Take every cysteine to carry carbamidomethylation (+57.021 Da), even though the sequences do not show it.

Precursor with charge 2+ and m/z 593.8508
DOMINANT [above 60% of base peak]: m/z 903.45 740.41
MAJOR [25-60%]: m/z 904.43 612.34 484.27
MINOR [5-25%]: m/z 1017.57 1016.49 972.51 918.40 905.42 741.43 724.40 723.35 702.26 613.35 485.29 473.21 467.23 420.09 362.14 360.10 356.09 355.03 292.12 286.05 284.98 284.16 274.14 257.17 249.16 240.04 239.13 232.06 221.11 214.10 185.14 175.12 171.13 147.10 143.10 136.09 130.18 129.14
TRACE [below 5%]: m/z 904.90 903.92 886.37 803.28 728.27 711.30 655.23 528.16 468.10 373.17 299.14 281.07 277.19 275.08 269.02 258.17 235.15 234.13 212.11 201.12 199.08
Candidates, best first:
  GLIYQQPIVR (almost certain)
Monoisotopic mass: 1185.6870 Da
Bond coverage: 7 of 9
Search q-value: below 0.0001
Species: Trichodesmium erythraeum
Precursor neutral mass: 1185.687 Da
Peak identities: 136.09 [Y immonium] | 143.10 [a2] | 171.13 [b2] | 175.12 [y1] | 257.17 [y2-NH3] | 274.14 [y2] | 284.16 [b3] | 467.23 [y4-NH3] | 484.27 [y4] | 485.29 [y4 isotope] | 612.34 [y5] | 613.35 [y5 isotope] | 723.35 [y6-NH3] | 724.40 [y6-NH3 isotope] | 740.41 [y6] | 741.43 [y6 isotope] | 886.37 [y7-NH3] | 903.45 [y7] | 1016.49 [y8] | 1017.57 [y8 isotope]

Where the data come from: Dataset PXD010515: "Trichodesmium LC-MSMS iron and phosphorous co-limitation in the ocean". The sample derives from Trichodesmium erythraeum IMS101. Sample details: strain: IMS101. Digestion: trypsin. Acquisition instrument: Orbitrap Fusion. Fragments were measured at unit resolution, so match them within 0.5 m/z.